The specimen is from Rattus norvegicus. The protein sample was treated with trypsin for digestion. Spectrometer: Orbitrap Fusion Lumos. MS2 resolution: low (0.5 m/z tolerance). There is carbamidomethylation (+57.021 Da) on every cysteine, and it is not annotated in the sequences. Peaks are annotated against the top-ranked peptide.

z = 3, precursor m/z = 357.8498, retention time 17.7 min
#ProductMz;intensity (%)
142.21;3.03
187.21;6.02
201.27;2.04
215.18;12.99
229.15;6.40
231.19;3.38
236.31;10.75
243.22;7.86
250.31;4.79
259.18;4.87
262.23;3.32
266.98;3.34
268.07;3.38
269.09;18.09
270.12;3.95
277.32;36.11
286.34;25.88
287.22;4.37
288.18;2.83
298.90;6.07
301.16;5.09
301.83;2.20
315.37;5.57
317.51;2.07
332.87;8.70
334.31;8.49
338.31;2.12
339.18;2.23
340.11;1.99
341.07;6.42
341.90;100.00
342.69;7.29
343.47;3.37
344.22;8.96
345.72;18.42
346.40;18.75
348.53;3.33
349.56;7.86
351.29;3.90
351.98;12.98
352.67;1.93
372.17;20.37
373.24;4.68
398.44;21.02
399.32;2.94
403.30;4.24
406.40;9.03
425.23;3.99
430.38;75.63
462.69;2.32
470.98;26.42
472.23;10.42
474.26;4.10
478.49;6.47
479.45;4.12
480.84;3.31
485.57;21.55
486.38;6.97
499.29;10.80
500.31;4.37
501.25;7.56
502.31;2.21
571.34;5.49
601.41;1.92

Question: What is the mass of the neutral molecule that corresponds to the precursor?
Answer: 1070.528 Da, which is the difference m/z − 1.00728 multiplied by 3.

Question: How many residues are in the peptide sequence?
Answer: Peptide length = 9 residues.

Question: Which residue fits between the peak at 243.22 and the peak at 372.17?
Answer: The peaks are 128.95 apart, matching glutamate (E) with residue mass 129.04.

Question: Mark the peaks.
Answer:
m/z 403.30: y3 +DIR
m/z 571.34: y5 +AP
m/z 286.34: y5++
m/z 472.23: y8++ +LEE
m/z 243.22: b2 +EL
m/z 372.17: b3 +E
m/z 501.25: b4 +E
m/z 341.90: y6-H2O++
m/z 406.40: y7-H2O++
m/z 215.18: a2
m/z 344.22: a3
m/z 351.98: p-H2O+++
m/z 373.24: b3 13C
m/z 502.31: b4 13C

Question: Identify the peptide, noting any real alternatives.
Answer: ELEEAPDIR
Match probability: 0.95

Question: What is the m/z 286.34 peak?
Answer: Assignment for m/z 286.34: y5++, i.e. the last 5 residues (APDIR), charge 2+.

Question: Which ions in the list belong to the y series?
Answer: y3, y5 and y8.

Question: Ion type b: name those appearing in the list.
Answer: b2, b3 and b4.